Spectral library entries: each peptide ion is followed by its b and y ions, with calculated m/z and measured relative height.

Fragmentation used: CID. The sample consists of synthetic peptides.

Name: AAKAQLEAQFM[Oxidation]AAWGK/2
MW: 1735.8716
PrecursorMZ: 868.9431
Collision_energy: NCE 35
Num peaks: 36
271.176 2 b3
342.214 25 b4
390.214 55 y3
392.222 17 b8^2
456.251 6 b9^2
461.251 25 y4
470.272 29 b5
513.247 13 y9^2
532.288 37 y5
577.769 5 y10^2
583.356 43 b6
603.303 14 b11^2
634.311 9 y11^2
674.340 18 b13^2
679.323 41 y6
698.340 21 y12^2
712.399 77 b7
767.380 43 b14^2
783.436 68 b8
795.890 20 b15^2
797.906 38 y14^2
826.392 85 y7
833.424 70 y15^2
911.495 28 b9
954.450 43 y8
1025.487 100 y9
1058.563 35 b10
1154.530 93 y10
1205.598 25 b11
1267.614 47 y11
1276.635 21 b12
1347.673 45 b13
1395.673 35 y12
1466.710 31 y13
1533.752 33 b14
1590.773 10 b15

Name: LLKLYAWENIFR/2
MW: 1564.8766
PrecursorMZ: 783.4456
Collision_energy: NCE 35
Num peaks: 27
227.175 1 b2
322.187 5 y2
355.270 6 b3
432.722 1 y6^2
435.271 2 y3
444.771 1 b7^2
468.240 33 y7^2
468.354 33 b4
509.292 1 b8^2
549.314 17 y4
566.313 1 b9^2
606.314 1 y9^2
631.418 19 b5
678.357 20 y5
702.455 22 b6
726.904 10 y11^2
864.436 48 y6
888.534 10 b7
935.473 63 y7
1017.577 8 b8
1098.537 100 y8
1131.620 2 b9
1211.621 52 y9
1244.704 6 b10
1339.716 7 y10
1391.772 4 b11
1452.800 1 y11

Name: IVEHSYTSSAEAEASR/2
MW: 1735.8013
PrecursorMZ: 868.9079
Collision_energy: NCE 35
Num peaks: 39
262.151 1 y2
333.188 9 y3
342.202 1 b3
454.209 1 y9^2
459.222 1 b8^2
462.231 6 y4
479.261 14 b4
533.268 20 y5
538.256 3 b10^2
566.293 17 b5
586.265 1 y11^2
602.778 1 b11^2
629.781 1 y12^2
638.296 1 b12^2
662.310 16 y6
698.310 81 y13^2
729.357 15 b6
733.348 16 y7
738.336 1 b14^2
762.832 34 y14^2
781.852 1 b15^2
812.366 21 y15^2
820.380 33 y8
830.404 11 b7
907.412 53 y9
917.436 4 b8
1004.468 3 b9
1008.459 88 y10
1075.505 3 b10
1171.523 83 y11
1204.548 11 b11
1258.555 100 y12
1275.585 5 b12
1395.614 11 y13
1404.628 9 b13
1475.665 3 b14
1524.656 6 y14
1562.697 1 b15
1623.724 1 y15

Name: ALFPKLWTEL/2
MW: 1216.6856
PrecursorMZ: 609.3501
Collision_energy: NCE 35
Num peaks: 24
185.128 6 b2
261.145 4 y2
279.176 1 b5^2
332.197 28 b3
362.192 7 y3
395.229 1 y6^2
428.758 1 b7^2
429.250 2 b4
443.755 4 y7^2
479.281 3 b8^2
517.289 100 y8^2
543.803 43 b9^2
548.271 5 y4
557.345 2 b5
573.832 1 y9^2
661.356 1 y5
670.429 6 b6
789.451 1 y6
856.508 15 b7
886.503 83 y7
957.556 18 b8
1033.572 21 y8
1086.598 12 b9
1146.656 1 y9